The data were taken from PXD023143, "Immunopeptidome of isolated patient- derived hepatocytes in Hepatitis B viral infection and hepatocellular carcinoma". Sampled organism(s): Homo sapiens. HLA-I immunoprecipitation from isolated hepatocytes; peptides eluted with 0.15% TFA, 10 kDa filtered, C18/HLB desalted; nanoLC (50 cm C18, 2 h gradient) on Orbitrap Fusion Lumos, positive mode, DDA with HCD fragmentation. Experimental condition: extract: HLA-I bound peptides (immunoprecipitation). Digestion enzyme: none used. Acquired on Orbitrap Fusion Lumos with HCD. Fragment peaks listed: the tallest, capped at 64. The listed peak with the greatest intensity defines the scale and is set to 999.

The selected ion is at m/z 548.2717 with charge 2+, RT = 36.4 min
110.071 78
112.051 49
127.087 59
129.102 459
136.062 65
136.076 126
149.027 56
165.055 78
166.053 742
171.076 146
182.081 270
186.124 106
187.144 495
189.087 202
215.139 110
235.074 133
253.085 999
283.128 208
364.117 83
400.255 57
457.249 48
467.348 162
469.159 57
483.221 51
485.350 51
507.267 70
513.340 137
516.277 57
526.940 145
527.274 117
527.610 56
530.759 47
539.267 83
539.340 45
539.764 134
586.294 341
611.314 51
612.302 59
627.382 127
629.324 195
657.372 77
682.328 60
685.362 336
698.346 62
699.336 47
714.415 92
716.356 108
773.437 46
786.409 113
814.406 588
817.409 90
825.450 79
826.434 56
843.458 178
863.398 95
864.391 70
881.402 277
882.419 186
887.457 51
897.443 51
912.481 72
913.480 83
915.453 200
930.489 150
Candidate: TLKGLNSESM[+15.9949]
Posterior probability: 99%
Precursor mass error: +1.0 ppm | Bond coverage: 7 of 9 | Species: Homo sapiens | Order not fixed by the main ion series: T1-L2, K3-G4
Peak annotations:
110.071 78 none
112.051 49 none
127.087 59 none
129.102 459 none
136.062 65 none
136.076 126 none
149.027 56 none
165.055 78 none
166.053 742 y(1)
171.076 146 none
182.081 270 none
186.124 106 internal-KG
187.144 495 a(2)
189.087 202 y(2)-CH4SO
215.139 110 b(2)
235.074 133 y(2)-H2O
253.085 999 y(2)
283.128 208 none
364.117 83 y(3)-H2O
400.255 57 b(4)
457.249 48 none
467.348 162 none
469.159 57 y(4)
483.221 51 none
485.350 51 none
507.267 70 none
513.340 137 b(5)
516.277 57 none
526.940 145 none
527.274 117 none
527.610 56 none
530.759 47 none
539.267 83 precursor-H2O++
539.340 45 none
539.764 134 none
586.294 341 none
611.314 51 none
612.302 59 none
627.382 127 b(6)
629.324 195 none
657.372 77 none
682.328 60 none
685.362 336 none
698.346 62 none
699.336 47 none
714.415 92 b(7)
716.356 108 none
773.437 46 none
786.409 113 none
814.406 588 none
817.409 90 y(8)-CH4SO
825.450 79 b(8)-H2O
826.434 56 b(8)-NH3
843.458 178 b(8)
863.398 95 y(8)-H2O
864.391 70 none
881.402 277 y(8)
882.419 186 none
887.457 51 none
897.443 51 none
912.481 72 b(9)-H2O
913.480 83 b(9)-H2O iso1
915.453 200 none
930.489 150 b(9)
Likely co-fragmented peptide: RTAQEVETY (2+, m/z 548.77): y(1) 182.08, y(2) 283.13, b(4) 457.25, b(5) 586.29, b(6) 685.36, b(7) 814.41, b(8) 915.45